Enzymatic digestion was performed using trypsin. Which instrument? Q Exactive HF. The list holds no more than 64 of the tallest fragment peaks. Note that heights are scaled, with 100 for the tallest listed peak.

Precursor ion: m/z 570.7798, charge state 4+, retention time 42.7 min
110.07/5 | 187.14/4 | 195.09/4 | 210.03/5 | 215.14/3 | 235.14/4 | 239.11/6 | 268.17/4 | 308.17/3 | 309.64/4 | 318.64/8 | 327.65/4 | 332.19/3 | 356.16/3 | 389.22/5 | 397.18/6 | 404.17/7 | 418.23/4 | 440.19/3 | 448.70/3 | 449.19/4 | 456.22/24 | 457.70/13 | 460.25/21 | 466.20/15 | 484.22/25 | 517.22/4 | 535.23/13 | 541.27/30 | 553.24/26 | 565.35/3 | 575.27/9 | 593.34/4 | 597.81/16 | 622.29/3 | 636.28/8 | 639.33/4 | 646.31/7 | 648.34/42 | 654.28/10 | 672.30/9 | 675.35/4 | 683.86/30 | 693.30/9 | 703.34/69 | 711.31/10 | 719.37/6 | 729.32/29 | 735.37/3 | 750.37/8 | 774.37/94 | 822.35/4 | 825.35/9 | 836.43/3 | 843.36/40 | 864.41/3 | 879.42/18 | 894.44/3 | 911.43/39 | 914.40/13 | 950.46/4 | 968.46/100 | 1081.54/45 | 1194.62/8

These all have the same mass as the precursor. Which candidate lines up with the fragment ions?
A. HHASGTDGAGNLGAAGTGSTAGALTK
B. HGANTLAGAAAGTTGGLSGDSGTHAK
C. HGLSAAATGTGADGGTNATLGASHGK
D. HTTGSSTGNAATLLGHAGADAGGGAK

Best fit: D
Looking at matched b and y ions, we get 0 for A, 2 for B, 2 for C and 25 for D.

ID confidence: very high, 99%
Identified fragments: 110.07 -> imm(H), 187.14 -> int(TL-28), 195.09 -> int(GH), 215.14 -> int(TL), 239.11 -> b2, 308.17 -> int(LGH), 327.65 -> b7-18^2, 332.19 -> y4, 356.16 -> b8-18^2, 389.22 -> y5, 397.18 -> b4, 448.70 -> b10-18^2, 449.19 -> b10-17^2, 456.22 -> y11^2, 457.70 -> b10^2, 460.25 -> y6, 466.20 -> b5-18, 484.22 -> b5, 535.23 -> b12-17^2, 541.27 -> y13^2, 553.24 -> b6-18, 575.27 -> y7, 597.81 -> y14^2, 639.33 -> y15-18^2, 646.31 -> y8, 648.34 -> y15^2, 654.28 -> b7-18, 672.30 -> b7, 683.86 -> y16^2, 703.34 -> y9, 711.31 -> b8-18, 719.37 -> y17^2, 729.32 -> b8, 774.37 -> y10, 825.35 -> b9-18, 843.36 -> b9, 911.43 -> y11, 914.40 -> b10, 950.46 -> y12-18, 968.46 -> y12, 1081.54 -> y13, 1194.62 -> y14